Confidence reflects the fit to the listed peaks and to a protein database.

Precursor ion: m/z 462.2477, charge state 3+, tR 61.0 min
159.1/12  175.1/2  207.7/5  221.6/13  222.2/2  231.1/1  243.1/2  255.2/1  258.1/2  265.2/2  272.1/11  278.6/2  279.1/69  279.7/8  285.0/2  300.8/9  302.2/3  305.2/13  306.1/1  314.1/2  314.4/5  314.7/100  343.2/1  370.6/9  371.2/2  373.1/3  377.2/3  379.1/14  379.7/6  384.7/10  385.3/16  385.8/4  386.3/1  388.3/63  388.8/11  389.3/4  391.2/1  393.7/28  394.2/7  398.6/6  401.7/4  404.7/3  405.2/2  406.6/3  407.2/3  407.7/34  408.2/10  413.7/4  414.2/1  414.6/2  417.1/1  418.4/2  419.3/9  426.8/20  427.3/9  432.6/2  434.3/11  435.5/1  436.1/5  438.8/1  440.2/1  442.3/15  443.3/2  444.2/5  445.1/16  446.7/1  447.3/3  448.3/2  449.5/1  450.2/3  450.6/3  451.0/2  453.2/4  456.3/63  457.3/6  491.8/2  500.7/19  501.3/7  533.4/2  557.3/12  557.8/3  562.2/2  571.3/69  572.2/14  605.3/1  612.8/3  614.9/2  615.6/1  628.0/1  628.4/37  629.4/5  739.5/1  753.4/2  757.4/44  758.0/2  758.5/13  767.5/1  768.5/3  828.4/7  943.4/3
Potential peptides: {"(tmtpro)-HDAWDALPR": "99%"}
Modifications: a TMTpro tag on the N-terminus
Calculated mass: 1383.7220 Da
Precursor error: -0.5 ppm
Backbone bonds with an ion: 7 of 8
From protein: Beta-ketoadipate enol-lactone hydrolase (KY5_5085, A0A291QF68)
Peak identities: {"immonium W": 159.1, "b(1)++": 221.6, "y(2)": 272.1, "b(2)++": 279.1, "b(3)++": 314.7, "y(6)++": 379.1, "y(3)": 385.3, "b(4)++": 407.7, "b(1)": 442.3, "b(1) iso1": 443.3, "y(4)": 456.3, "y(4) iso1": 457.3, "b(6)++": 500.7, "b(2) or b(7)++": 557.3, "y(5)": 571.3, "y(5) iso1": 572.2, "b(3)": 628.4, "b(3) iso1": 629.4, "y(6)": 757.4, "y(7)": 828.4, "y(8)": 943.4}

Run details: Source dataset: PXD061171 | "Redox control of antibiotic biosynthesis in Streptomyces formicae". Taxonomy: Streptomyces formicae. Sample details: material: whole-cell biomass; medium: SFM agar; time: 5 days growth. Digestion was done with trypsin. Note that the data were acquired on Orbitrap Eclipse with CID fragmentation. Fragment m/z values are accurate only to about 0.5.